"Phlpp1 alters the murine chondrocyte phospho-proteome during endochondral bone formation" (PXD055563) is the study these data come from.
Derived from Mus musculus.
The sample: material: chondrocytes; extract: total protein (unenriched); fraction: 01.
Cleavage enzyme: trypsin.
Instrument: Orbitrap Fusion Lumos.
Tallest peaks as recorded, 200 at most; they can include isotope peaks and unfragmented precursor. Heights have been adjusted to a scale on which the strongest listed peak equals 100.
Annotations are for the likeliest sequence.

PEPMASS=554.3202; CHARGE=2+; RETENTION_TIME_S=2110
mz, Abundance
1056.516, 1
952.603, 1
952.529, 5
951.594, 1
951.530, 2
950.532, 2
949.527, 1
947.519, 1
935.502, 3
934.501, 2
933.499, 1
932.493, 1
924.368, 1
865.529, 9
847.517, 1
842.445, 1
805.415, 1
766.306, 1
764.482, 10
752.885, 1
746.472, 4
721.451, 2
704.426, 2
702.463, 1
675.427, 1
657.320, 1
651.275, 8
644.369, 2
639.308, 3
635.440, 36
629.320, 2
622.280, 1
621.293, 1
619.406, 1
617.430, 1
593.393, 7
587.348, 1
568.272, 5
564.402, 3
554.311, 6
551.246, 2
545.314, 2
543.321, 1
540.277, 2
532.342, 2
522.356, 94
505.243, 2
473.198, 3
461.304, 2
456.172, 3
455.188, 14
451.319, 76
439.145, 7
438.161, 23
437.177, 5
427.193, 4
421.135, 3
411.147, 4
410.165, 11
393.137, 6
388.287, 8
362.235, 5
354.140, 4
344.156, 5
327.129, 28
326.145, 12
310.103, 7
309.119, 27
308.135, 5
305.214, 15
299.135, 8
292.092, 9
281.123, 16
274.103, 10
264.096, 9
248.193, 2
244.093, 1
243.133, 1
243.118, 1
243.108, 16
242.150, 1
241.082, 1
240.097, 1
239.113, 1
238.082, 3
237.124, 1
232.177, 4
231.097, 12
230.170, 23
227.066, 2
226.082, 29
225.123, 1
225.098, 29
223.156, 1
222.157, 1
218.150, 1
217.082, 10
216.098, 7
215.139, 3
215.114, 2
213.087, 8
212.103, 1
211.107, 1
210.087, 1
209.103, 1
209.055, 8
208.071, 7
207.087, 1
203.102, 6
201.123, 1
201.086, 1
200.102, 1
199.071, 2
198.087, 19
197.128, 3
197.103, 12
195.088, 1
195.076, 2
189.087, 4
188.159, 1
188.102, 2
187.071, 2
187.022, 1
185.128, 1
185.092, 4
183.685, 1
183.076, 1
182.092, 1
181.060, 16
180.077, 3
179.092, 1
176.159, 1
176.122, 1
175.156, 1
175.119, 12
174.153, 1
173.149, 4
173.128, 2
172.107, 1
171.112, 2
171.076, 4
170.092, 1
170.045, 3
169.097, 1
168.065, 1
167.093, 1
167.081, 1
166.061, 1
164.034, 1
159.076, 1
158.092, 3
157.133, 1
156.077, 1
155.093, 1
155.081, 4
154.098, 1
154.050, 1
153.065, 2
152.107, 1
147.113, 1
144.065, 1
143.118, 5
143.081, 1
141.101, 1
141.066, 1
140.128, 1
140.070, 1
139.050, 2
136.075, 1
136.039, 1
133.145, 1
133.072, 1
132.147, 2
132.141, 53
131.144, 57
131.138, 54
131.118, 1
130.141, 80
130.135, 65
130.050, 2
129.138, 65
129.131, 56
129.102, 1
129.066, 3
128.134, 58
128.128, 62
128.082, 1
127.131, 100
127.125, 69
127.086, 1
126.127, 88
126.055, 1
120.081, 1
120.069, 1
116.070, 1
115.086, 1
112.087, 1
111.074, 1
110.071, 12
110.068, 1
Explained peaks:
mz,ion
451.319,y1
522.356,y2
635.440,y3
764.482,y4
865.529,y5
243.108,b2
344.156,b3
473.198,b4
657.320,b6
617.430,y3-18
746.472,y4-18
847.517,y5-18
225.098,b2-18
226.082,b2-17
326.145,b3-18
327.129,b3-17
455.188,b4-18
456.172,b4-17
568.272,b5-18
639.308,b6-18
215.114,a2
629.320,a6
545.314,precursor-18^2
157.133,LA-28 internal
185.128,LA internal
188.102,NT-28 internal
198.087,NT-18 internal
203.102,TE-28 internal
213.087,TE-18 internal
215.139,EL-28 internal
216.098,NT internal
225.123,EL-18 internal
231.097,TE internal
243.133,EL internal
305.214,cleaved tag
126.127,reporter
127.125,reporter
127.131,reporter
128.128,reporter
128.134,reporter
129.131,reporter
129.138,reporter
130.135,reporter
130.141,reporter
131.138,reporter
131.144,reporter
132.141,reporter
132.147,reporter
133.145,reporter
Match: QNTELAK[+304.2071]
Assignment confidence: very high
Modified residues: a TMTpro tag on K7
Chemical formula: C41[13C]7H83N11[15N]2O16
Calculated mass: 1106.6256 Da
Explained intensity: 73%
Bond coverage: 5 of 6
Neutral mass: 1106.626 Da